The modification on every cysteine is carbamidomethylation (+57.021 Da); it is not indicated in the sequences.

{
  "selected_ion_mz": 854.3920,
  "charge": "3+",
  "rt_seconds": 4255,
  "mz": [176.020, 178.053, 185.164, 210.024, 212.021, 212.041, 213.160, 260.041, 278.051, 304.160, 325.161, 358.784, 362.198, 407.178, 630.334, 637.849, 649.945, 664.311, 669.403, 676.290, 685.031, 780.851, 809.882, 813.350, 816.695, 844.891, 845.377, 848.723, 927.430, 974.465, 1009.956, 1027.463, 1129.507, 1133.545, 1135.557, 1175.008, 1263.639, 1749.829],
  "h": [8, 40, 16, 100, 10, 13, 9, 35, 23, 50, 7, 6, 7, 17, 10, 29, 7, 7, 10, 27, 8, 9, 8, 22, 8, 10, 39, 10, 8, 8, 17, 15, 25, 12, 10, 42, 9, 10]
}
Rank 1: IVSENPQREACSYTIHAEGDER
How sure: 0.90
Mods: only the fixed ones
Precursor mass error: -2.8 ppm
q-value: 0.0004
Taxon: Homo sapiens
Peak assignments:
mz,ion
304.160,y2
1175.008,y20^2
676.290,y6
1129.507,b20^2
813.350,y7
407.178,y7^2
1009.956,y17^2
185.164,a2
1027.463,y9
848.723,precursor-NH3^3
213.160,b2
816.695,y21^3

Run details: Species in the dataset: Homo sapiens and Mus musculus. Digestion was done with trypsin. Mass spectrometer: Q Exactive.